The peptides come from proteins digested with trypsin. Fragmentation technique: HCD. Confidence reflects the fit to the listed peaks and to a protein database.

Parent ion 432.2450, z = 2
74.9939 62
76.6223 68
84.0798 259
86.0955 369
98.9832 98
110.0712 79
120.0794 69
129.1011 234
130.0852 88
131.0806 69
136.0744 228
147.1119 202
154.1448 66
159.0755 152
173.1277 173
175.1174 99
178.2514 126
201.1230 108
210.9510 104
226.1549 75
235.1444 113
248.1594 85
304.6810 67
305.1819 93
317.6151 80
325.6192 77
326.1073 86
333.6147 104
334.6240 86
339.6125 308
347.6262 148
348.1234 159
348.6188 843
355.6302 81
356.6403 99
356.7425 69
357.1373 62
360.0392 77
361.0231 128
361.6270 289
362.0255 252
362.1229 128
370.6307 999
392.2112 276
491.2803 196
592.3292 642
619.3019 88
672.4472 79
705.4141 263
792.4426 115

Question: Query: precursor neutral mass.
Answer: Evaluating 2 × (m/z − 1.00728) gives 862.475 Da.

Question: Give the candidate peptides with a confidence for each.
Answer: ASITVSGTK (confidence 99%)

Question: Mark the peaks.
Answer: 84.0798 -> Imm-K-NH3, 86.0955 -> Imm-L/I, 129.1011 -> y_1-H2O, 130.0852 -> y_1-NH3, 131.0806 -> a_2, 147.1119 -> y_1, 159.0755 -> b_2, 248.1594 -> y_2, 305.1819 -> y_3, 392.2112 -> y_4, 491.2803 -> y_5, 592.3292 -> y_6, 705.4141 -> y_7, 792.4426 -> y_8